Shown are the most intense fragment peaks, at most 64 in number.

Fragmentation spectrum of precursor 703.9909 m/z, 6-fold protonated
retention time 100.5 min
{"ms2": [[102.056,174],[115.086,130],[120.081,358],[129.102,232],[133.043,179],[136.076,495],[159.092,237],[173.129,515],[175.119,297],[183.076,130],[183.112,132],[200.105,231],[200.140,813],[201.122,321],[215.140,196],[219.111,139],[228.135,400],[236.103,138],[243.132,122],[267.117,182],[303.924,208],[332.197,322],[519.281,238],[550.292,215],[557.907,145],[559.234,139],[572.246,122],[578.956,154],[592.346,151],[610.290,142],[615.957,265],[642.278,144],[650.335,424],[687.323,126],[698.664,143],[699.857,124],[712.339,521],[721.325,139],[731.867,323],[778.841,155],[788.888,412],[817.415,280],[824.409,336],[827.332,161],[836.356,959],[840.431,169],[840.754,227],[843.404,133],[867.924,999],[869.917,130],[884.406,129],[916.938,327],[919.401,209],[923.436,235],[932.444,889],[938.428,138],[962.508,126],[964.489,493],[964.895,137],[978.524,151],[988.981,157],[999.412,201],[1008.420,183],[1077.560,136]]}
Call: AQSSC(+57.02)HDKLDWLDDPC(+57.02)SLNIESANYAEHWC(+57.02)SLLKR
Estimated probability: 90%
Share of listed intensity explained: 62%; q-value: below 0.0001; Protein match: Mucin-2 (Muc2, Q80Z19); Position in protein: 557-591; Organism: Mus musculus
Peak labels:
mz,ion
867.92,y14^2+
836.36,b14^2+
932.44,y15^2+
200.14,y3-NH3^2+
173.13,internal SL-CO
136.08,imm(Y)
650.34,y10^2+
788.89,y12^2+
228.14,internal LN
824.41,y13^2+
731.87,y11^2+
201.12,internal SL
175.12,y1
159.09,imm(W)
923.44,y15-H2O^2+
200.11,b2
550.29,y8^2+
999.41,b17-H2O^2+
215.14,internal IE-CO
1008.42,b17^2+
133.04,imm(C(cam))
102.06,imm(E)
988.98,y16^2+
778.84,b13^2+
578.96,y14^3+
557.91,b14^3+
721.33,b12^2+
964.90,b16^2+
183.11,internal SL-H2O
183.08,b2-NH3
962.51,y7
243.13,internal IE
572.25,internal PC(+57.02)SLN

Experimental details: The analysed material came from Mus musculus. Sample details: genotype: wild type; health: healthy. The protease used was trypsin. MS/MS on Q Exactive HF-X, fragmentation by HCD.